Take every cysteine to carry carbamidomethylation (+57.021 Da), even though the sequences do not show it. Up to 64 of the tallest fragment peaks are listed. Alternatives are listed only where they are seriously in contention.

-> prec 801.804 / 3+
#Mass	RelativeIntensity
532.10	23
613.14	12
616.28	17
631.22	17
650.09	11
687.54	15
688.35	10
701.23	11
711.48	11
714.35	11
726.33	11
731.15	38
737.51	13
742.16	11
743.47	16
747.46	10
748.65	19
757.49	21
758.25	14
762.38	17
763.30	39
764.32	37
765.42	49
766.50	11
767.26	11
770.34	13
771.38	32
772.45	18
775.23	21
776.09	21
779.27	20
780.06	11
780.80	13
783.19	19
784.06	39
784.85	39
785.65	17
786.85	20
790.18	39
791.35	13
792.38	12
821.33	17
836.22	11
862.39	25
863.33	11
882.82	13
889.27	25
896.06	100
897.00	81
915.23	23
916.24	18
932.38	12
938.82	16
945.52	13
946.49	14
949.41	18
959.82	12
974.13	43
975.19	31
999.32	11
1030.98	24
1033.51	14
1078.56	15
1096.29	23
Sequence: LVMLGVPNKPLELHVFSLIAGR, 99%
PTMs: none | Formula: C112H187N29O27S | Theoretical neutral mass: 2402.3872 Da | Share of listed intensity explained: 26% | Measured neutral mass: 2402.390 Da | Residues whose order the peaks leave open: L1-V2, M3-L4, P7-K9, P10-H14, S17-R22
Interpreted peaks:
mz,ion
616.28,y6
726.33,y13++
731.15,y20+++
763.30,y7
771.38,b14++
862.39,y8
863.33,y8 isotope
896.06,y16++
945.52,y17++
974.13,y18++
1096.29,y20++

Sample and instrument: Digested with trypsin. Fragment ions were generated by CID. Low-resolution MS/MS; allow 0.5 m/z on fragment masses.